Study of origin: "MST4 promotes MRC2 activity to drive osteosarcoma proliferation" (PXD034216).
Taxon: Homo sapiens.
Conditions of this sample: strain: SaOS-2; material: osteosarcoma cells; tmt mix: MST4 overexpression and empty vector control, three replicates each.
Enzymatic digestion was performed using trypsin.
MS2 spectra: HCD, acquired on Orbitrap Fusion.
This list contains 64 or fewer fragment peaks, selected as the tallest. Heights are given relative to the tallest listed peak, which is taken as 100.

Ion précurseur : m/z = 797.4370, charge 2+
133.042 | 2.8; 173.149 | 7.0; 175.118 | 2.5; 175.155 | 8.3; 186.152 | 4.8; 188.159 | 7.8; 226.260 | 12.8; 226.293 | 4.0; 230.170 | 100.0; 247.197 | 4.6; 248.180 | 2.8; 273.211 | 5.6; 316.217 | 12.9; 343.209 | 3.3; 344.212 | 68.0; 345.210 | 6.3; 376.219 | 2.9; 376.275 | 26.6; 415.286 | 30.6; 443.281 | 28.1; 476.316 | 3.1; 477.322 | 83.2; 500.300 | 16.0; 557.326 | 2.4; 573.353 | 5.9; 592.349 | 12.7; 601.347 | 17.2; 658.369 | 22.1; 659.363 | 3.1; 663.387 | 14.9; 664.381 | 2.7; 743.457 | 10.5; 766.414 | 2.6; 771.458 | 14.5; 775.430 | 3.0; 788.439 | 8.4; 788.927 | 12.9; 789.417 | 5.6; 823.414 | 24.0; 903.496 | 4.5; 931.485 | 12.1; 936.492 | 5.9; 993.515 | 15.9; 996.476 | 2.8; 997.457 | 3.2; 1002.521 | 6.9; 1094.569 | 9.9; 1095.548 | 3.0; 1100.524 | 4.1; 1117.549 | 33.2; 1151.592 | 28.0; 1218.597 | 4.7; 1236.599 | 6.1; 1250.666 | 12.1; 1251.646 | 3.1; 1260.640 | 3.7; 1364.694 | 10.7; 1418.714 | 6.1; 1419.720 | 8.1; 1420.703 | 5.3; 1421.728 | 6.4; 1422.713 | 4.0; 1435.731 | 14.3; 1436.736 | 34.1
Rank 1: [+229.1629]-NVGTGLC[+57.0215]ADTK[+229.1629] (prob. 99%)
PTMs: a TMT 6/10/11-plex tag on the N-terminus, carbamidomethylation on C7 and a TMT 6/10/11-plex tag on K11
Chemical formula: C61[13C]8H118N16[15N]2O22S
Theoretical neutral mass: 1592.8598 Da
Error: -0.2 ppm
Explained intensity: 75%
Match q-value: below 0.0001
Neutral mass: 1592.859 Da
Matched peaks: whole tag 230.170; y2 477.322; b1 344.212; b9 1117.549; a2 415.286; b2 443.281; y9 1151.592; y1 376.275; y5 823.414; b5 658.369; b4 601.347; b3 500.300; y7 993.515; y4 663.387; b6 771.458; precursor-NH3++ 788.927; a1 316.217; y3 592.349; b7 931.485; y10 1250.666; a6 743.457; y8 1094.569; precursor-H2O++ 788.439; b8 1002.521; y6 936.492; a4 573.353; b10 1218.597; b9-NH3 1100.524; imm. C(cam) 133.042